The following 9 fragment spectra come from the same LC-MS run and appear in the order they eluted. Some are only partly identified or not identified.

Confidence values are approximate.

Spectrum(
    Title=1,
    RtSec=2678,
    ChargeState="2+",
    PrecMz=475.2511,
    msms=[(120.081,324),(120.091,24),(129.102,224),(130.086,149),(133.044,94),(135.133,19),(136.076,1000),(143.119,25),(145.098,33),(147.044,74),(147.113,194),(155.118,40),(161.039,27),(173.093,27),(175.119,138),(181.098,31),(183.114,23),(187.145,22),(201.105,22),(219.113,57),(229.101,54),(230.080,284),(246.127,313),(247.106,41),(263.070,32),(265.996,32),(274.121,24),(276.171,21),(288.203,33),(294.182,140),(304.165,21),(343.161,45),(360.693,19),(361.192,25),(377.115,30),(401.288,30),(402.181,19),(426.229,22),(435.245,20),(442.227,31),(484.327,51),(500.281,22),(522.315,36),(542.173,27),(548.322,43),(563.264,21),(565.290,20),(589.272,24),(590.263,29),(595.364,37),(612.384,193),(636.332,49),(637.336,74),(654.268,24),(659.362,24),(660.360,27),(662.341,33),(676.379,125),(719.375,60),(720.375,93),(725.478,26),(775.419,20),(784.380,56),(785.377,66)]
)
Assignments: 175.12 y1 +R, 288.20 y2 +L, 401.29 y3 +L, 548.32 y4 +M[Oxidation], 676.38 y5 +Q, 274.12 b2 +C[Carbamidomethyl]L, 402.18 b3 +Q, 484.33 y4-64, 612.38 y5-64, 133.04 a1, 246.13 a2
Suggested sequence: C[Carbamidomethyl]LQM[Oxidation]LLR, probability 80%

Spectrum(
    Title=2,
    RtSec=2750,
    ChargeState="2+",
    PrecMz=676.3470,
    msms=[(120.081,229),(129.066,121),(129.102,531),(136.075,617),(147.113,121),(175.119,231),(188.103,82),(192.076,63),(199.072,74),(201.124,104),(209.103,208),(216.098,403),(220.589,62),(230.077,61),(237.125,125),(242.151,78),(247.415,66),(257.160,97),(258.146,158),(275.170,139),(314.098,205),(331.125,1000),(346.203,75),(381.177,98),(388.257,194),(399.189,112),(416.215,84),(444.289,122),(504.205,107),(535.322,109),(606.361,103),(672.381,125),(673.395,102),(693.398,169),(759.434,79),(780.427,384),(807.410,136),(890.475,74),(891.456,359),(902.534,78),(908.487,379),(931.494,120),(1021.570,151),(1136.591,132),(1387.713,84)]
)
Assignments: 175.12 y1 +R, 908.49 y7, 1021.57 y8 +L, 1136.59 y9 +D, 216.10 b2 +QS, 331.13 b3 +D, 891.46 y7-17, 199.07 b2-17, 314.10 b3-17, 188.10 a2, 120.08 Imm-F
Suggested sequence: QSDLIAHQFHR, probability 65%

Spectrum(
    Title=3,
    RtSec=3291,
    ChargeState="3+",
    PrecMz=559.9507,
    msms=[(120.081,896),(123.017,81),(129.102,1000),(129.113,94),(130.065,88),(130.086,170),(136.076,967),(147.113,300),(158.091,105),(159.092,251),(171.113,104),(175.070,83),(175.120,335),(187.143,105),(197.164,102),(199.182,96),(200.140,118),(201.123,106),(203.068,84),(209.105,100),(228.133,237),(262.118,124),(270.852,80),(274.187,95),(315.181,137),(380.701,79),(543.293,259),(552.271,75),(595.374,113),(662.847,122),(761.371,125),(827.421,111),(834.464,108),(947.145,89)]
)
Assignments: none made
Suggested sequence: no reliable match

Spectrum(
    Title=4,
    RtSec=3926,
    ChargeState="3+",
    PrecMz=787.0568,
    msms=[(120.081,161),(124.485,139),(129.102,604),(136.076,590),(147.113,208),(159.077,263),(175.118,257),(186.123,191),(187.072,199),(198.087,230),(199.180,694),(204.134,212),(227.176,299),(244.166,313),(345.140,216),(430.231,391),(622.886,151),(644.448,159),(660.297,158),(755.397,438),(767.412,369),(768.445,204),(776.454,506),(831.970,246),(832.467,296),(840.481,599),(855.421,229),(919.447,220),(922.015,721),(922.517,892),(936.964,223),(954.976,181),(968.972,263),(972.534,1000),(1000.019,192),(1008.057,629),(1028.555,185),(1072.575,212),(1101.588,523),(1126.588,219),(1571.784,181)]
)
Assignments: none made
Suggested sequence: unknown

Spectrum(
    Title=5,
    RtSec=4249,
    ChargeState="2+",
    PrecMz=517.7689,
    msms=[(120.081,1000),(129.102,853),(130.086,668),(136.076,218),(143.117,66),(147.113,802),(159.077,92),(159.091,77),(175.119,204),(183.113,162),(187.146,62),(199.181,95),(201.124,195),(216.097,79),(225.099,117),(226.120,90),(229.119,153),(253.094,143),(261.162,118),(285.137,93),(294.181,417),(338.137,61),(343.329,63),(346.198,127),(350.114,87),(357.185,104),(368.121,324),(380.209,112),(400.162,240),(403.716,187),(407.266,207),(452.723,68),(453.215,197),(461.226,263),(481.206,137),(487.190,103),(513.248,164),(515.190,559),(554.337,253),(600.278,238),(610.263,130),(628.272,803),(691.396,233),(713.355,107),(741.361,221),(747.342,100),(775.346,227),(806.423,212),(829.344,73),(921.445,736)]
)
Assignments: 147.11 y1 +K, 294.18 y2 +F, 407.27 y3 +L, 253.09 b2 +DH, 400.16 b3 +F, 515.19 b4 +D, 628.27 b5 +L, 741.36 b6 +L, 129.10 y1-18, 130.09 y1-17, 610.26 b5-18, 225.10 a2, 600.28 a5, 201.12 internal DL-28, 229.12 internal DL, 261.16 internal LF, 285.14 internal HF, 513.25 internal HFDL, 120.08 Imm-F
Suggested sequence: DHFDLLFK, probability 90%
Mods: none | Explained intensity: 59%

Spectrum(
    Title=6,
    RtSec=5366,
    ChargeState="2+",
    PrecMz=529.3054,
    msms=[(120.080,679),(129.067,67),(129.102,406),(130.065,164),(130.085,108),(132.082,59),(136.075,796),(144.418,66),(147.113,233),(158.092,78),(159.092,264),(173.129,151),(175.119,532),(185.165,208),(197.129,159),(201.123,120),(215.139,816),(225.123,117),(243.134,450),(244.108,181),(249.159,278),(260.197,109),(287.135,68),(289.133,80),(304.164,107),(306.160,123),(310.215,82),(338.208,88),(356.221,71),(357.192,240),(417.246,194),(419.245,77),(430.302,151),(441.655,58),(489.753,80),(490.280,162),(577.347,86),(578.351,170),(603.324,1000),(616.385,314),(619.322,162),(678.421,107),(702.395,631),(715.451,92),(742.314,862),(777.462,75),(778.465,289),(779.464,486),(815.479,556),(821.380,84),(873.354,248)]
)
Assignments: 175.12 y1 +R, 304.16 y2 +E, 417.25 y3 +I, 603.32 y4 +W, 702.40 y5 +V, 815.48 y6 +L, 243.13 b2 +EL, 356.22 b3 +L, 158.09 y1-17, 287.14 y2-17, 225.12 b2-18, 338.21 b3-18, 215.14 a2, 159.09 Imm-W
Suggested sequence: ELLVWIER, probability 95%
Mods: none | Explained intensity: 39%

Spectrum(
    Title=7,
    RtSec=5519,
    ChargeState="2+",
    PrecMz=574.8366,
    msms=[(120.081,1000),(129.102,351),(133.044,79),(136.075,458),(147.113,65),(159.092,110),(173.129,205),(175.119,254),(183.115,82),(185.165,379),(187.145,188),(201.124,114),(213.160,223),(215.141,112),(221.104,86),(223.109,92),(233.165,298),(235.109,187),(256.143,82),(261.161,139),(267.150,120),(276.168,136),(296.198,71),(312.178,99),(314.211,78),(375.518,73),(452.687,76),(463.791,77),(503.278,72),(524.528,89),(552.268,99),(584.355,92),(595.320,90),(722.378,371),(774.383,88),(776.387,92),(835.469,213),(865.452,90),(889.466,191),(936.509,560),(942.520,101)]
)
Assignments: 175.12 y1 +R, 276.17 y2 +T, 552.27 y4 +FE, 722.38 y6 +GI, 835.47 y7 +L, 936.51 y8 +T, 213.16 b2 +VL, 314.21 b3 +T, 296.20 b3-18, 185.17 a2, 187.15 internal LT-28, 215.14 internal LT, 233.17 internal IF-28, 261.16 internal IF, 120.08 Imm-F
Suggested sequence: VLTLGIFETR, probability 90%
Mods: none | Explained intensity: 56%

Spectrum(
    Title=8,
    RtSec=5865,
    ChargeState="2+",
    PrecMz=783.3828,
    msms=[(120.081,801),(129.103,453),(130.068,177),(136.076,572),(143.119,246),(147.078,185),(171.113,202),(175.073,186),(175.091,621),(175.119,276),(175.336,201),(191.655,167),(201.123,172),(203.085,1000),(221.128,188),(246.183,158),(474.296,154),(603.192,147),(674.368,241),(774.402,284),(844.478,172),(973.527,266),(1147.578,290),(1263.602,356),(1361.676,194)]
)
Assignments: none made
Suggested sequence: unknown

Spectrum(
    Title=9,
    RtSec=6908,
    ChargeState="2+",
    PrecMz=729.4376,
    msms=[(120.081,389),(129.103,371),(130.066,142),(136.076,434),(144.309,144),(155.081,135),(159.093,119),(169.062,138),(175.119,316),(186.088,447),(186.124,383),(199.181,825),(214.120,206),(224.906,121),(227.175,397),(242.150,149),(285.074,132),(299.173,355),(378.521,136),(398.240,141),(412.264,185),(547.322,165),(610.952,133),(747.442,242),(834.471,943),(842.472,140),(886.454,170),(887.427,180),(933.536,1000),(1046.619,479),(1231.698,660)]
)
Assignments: 175.12 y1 +R, 547.32 y5, 747.44 y7 +SI, 834.47 y8 +S, 933.54 y9 +V, 1046.62 y10 +I, 1231.70 y12 +GQ, 227.18 b2 +LI, 199.18 a2, 186.09 internal GQ, 242.15 internal QI, 299.17 internal IGQ, 398.24 internal GQIV
Suggested sequence: LIGQIVSSITASLR, probability 99%
Mods: none | Explained intensity: 63%

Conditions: Digestion enzyme: trypsin. MS/MS acquired on Q Exactive HF.